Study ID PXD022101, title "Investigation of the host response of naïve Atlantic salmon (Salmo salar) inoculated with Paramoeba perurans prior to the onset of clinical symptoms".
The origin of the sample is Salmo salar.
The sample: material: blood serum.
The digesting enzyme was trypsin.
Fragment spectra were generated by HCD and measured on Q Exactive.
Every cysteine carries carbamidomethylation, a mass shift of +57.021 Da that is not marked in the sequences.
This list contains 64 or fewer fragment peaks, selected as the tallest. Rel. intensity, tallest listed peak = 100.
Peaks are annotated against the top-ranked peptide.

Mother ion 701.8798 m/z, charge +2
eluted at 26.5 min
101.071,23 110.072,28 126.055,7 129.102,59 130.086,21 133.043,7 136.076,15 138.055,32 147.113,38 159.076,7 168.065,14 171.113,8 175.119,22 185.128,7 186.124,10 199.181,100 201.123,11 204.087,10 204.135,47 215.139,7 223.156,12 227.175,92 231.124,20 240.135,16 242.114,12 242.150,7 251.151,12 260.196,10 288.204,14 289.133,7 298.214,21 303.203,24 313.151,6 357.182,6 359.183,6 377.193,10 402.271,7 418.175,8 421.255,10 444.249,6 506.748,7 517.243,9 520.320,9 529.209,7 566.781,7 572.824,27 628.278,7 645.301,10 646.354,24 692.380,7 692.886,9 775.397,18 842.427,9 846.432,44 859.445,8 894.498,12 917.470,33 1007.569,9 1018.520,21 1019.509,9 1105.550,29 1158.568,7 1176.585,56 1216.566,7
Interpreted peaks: y1 +R (175.119) | y2 +L (288.204) | y5 +TQE (646.354) | y6 +E (775.397) | y7 +A (846.432) | y8 +A (917.470) | y9 +T (1018.520) | y10 +S (1105.550) | y11 +A (1176.585) | b2 +IL (227.175) | b3 +A (298.214) | y11-H2O (1158.568) | a2 (199.181) | int. AS (159.076) | int. LA (185.128) | imm(Q) (101.071)
Likeliest peptide: ILASTAAETQELR (0.99)
Chemical formula: C59H103N17O22
Precursor mass error: -0.9 ppm
Share of listed intensity explained: 44%
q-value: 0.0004
Neutral mass: 1401.745 Da
Stretches of unproven order: T9-E11